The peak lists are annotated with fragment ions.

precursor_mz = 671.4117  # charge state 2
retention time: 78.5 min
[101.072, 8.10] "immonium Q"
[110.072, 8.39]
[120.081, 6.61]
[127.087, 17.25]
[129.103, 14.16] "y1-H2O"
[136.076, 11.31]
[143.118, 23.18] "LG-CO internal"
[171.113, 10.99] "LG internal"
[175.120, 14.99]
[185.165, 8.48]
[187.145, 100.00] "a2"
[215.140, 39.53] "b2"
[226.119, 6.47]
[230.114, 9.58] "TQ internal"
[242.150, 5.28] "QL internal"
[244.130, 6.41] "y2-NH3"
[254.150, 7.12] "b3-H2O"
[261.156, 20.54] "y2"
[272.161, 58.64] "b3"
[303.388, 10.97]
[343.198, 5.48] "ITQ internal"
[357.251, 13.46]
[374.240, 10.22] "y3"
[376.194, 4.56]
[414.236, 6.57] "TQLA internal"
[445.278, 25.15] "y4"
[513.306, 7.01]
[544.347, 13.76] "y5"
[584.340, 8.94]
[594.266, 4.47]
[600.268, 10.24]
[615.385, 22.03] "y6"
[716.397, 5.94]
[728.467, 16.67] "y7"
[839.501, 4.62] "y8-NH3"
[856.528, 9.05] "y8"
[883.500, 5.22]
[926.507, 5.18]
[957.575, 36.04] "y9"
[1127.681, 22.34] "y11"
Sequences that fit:
  TLGITQLAVAINK (prob. 0.99)
Mods: none; Chemical formula: C60H108N16O18; Precursor error: +4.5 ppm; Bond coverage: 10 of 12; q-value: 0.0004; Neutral mass: 1340.809 Da

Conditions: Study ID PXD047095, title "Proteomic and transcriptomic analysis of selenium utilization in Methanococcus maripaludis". The sample is from Methanococcus maripaludis. Experimental condition: strain: JJ (DSM 2067); genome: CP026606; material: cells; medium: McSe medium. The digest was prepared with trypsin. Peptides were fragmented with HCD and the spectra were recorded on Q Exactive.